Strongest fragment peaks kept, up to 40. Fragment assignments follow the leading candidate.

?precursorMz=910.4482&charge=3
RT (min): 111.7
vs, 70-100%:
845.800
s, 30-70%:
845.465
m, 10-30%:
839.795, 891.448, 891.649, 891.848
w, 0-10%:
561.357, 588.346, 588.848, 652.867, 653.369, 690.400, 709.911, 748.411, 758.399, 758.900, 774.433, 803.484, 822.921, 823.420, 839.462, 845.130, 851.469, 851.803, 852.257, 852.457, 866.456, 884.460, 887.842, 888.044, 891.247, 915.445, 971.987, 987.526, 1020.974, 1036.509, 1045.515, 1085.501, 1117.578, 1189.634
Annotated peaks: y5 (803.484), y4 (690.400), y3 (561.357), b9²⁺ isotope (823.420), b8²⁺ isotope (758.900), b6-H3PO4²⁺ isotope (588.848), y7 (1085.501), b7-H3PO4²⁺ isotope (653.369), b6-H3PO4²⁺ (588.346), b9²⁺ (822.921), b8²⁺ (758.399), y7-H3PO4 (987.526), b7-H3PO4²⁺ (652.867)
Top hit: (tmt)-IYK(tmt)ENS(ph)EIES(ph)DIEANK(tmt) (prob. 90%)
Elemental formula: C104[13C]12H190N23[15N]3O44P2 | Precursor error: +0.4 ppm | Bond coverage: 5 of 15 | Species: Plasmodium falciparum

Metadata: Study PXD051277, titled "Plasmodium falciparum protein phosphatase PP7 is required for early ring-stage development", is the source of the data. Source organism: Plasmodium falciparum 3D7. Conditions of this sample: strain: 3D7 DiCre PP7-HA:loxP; material: schizonts (saponin-lysed parasite pellet); medium: RPMI 1640 with Albumax II in human erythrocytes; extract: SMOAC phosphopeptide enrichment, basic reversed-phase fractionation; tmt channels: vehicle (DMSO) vs rapamycin-induced PP7 disruption, 5 each; fraction: fraction 4. Digest: trypsin. Peptides were fragmented with CID and the spectra were recorded on Orbitrap Eclipse.